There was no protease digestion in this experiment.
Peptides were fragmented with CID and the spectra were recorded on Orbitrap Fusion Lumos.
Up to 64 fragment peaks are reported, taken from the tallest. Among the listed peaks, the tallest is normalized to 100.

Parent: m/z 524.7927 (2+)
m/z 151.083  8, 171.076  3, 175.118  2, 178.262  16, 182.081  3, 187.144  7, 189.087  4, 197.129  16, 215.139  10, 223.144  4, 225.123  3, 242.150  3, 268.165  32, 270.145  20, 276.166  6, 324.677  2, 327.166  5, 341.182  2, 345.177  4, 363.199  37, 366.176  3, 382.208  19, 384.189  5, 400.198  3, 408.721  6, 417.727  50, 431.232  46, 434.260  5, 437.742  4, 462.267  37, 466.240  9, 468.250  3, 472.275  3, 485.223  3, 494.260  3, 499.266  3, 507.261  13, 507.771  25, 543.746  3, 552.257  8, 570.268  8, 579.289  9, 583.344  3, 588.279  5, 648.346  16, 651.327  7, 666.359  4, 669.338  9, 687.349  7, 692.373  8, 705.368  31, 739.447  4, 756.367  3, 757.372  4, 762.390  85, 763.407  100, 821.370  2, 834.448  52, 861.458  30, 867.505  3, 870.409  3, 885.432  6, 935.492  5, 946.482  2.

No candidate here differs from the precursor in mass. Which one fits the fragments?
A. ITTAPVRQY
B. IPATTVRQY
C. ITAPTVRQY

Option C.

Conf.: 0.99
Fragment annotation:
m/z 182.081: y1
m/z 466.240: y3
m/z 666.359: y5
m/z 763.407: y6
m/z 382.208: y6(2+)
m/z 834.448: y7
m/z 417.727: y7(2+)
m/z 935.492: y8
m/z 468.250: y8(2+)
m/z 215.139: b2
m/z 583.344: b6
m/z 739.447: b7
m/z 867.505: b8
m/z 434.260: b8(2+)
m/z 648.346: y5-H2O
m/z 324.677: y5-H2O(2+)
m/z 408.721: y7-H2O(2+)
m/z 197.129: b2-H2O
m/z 268.165: b3-H2O
m/z 187.144: a2
m/z 270.145: internal TAP
Probably co-isolated: STVGGWVSTR/2 at m/z 525.27, with y1 175.118, b2 189.087, y2 276.166, b4 345.177, y3 363.199, y4 462.267, b6 588.279, b7 687.349, y6 705.368, y7 762.390, y8 861.458